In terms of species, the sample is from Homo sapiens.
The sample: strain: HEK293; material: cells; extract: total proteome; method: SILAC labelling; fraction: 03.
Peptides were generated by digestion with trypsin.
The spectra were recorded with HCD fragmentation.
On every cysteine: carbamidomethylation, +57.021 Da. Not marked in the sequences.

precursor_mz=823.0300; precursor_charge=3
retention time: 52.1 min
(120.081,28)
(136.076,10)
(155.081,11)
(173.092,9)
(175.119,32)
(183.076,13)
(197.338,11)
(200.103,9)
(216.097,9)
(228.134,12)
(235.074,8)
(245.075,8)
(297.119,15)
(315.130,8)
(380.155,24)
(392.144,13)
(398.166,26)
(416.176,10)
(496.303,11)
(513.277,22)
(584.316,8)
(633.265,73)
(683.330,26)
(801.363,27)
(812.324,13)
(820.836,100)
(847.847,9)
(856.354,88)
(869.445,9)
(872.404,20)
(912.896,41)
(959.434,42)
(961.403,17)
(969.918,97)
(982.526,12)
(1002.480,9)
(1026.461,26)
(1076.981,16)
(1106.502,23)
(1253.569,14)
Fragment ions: 820.836 is y13++, 969.918 is y16++, 856.354 is y14++, 633.265 is y10++, 912.896 is y15++, 175.119 is y1+, 1026.461 is y17++, 398.166 is b4-H2O+, 961.403 is y16-NH3++, 1076.981 is y18++, 297.119 is b3-H2O+, 183.076 is b2-H2O+, 812.324 is y13-NH3++, 228.134 is int(LN), 136.076 is Imm-Y, 416.176 is b4+, 847.847 is y14-NH3++, 216.097 is int(NT), 173.092 is a2+, 315.130 is b3+
Leading candidate: EANTLNLAPYDACWNACRGDR (confidence 90%)
Modifications: only the fixed ones; Elemental formula: C102H155N33O35S2; Monoisotopic mass: 2466.0805 Da; Backbone bonds with an ion: 8 of 20; Source protein: Translation initiation factor eIF2B subunit gamma (EIF2B3, Q9NR50); Position in protein: 269-289; Species: Homo sapiens; Measured neutral mass: 2466.068 Da